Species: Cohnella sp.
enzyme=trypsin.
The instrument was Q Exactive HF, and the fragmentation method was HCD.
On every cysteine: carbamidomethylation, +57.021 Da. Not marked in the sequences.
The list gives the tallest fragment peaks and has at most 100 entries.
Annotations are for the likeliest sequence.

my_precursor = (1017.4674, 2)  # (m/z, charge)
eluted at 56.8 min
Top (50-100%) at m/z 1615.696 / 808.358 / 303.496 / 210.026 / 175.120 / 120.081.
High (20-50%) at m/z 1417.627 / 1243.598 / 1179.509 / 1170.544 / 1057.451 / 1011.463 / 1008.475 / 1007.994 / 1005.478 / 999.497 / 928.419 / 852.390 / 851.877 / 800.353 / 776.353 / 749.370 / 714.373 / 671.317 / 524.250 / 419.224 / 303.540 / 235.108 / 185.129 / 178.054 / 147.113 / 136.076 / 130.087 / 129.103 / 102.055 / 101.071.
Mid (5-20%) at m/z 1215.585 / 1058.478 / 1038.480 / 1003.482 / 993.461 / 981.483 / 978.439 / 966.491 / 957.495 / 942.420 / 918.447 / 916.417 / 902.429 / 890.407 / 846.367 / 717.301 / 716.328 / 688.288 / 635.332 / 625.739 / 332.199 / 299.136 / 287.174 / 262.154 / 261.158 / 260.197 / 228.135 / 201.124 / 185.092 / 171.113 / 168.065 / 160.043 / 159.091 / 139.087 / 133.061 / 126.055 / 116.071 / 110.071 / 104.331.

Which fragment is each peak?
175.12 y(1); 524.25 y(4); 671.32 y(5); 800.35 y(6); 928.42 y(8); 1057.45 y(9); 1170.54 y(10); 716.33 y(12)^2; 1615.70 y(14); 808.36 y(14)^2; 851.88 y(15)^2; 185.13 b(2); 332.20 b(3); 419.22 b(4); 916.42 y(16)-H2O^2; 1008.48 prec-H2O^2; 299.14 int(PSN); 102.06 imm E; 120.08 imm F

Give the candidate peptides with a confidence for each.
LAFSPSNM[+15.9949]LEGAEFSFDR
Assignment confidence: very strong

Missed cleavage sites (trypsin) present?
No site was missed.

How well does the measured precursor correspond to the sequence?
Calc. m/z 1017.4673, error +0.1 ppm.

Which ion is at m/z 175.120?
m/z 175.120 is due to y(1), that is, the last residue (R), charge 1+.

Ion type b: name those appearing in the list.
b2, b3 and b4.